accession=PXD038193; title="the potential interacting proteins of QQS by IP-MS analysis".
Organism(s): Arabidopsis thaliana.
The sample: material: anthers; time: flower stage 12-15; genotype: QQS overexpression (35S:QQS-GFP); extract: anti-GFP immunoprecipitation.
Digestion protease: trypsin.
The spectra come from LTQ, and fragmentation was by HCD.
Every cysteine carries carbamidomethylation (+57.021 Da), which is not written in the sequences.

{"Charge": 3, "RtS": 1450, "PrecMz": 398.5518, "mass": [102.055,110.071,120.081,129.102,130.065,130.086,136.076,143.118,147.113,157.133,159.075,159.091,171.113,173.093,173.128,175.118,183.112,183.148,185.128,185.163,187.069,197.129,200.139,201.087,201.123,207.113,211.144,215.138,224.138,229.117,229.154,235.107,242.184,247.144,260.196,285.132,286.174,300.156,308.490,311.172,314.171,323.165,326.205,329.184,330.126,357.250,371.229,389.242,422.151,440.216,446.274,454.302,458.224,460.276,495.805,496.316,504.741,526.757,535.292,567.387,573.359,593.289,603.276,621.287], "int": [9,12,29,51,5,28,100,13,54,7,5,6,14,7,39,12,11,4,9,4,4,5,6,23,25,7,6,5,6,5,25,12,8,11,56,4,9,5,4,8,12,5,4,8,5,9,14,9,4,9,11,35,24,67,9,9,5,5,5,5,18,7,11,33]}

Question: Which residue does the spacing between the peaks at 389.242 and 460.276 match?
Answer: The separation is 71.034, consistent with alanine (A) at residue mass 71.037.

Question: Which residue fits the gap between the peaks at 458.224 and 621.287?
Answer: Observed 163.063, residue mass 163.063, matched to tyrosine (Y).

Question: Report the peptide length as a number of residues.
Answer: A total of 10 residues.

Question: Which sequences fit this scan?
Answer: KAEEYLAELK (prob. 99%)

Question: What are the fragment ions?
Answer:
102.06  immonium E
129.10  y1-H2O
130.09  y1-NH3
136.08  immonium Y
147.11  y1
157.13  int LA-CO
173.09  int AE-CO
183.11  b2-NH3
185.13  int LA
200.14  b2
201.09  int AE
242.18  y2-H2O
260.20  y2
311.17  b3-H2O
314.17  int LAE
329.18  b3
330.13  int AEE
371.23  y3-H2O
389.24  y3
440.22  b4-H2O
458.22  b4
460.28  y4
573.36  y5
593.29  a5
603.28  b5-H2O
621.29  b5

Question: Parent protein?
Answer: Sucrose synthase 1 (SUS1, P49040), residues 212 to 221 (shared; other genes: 4).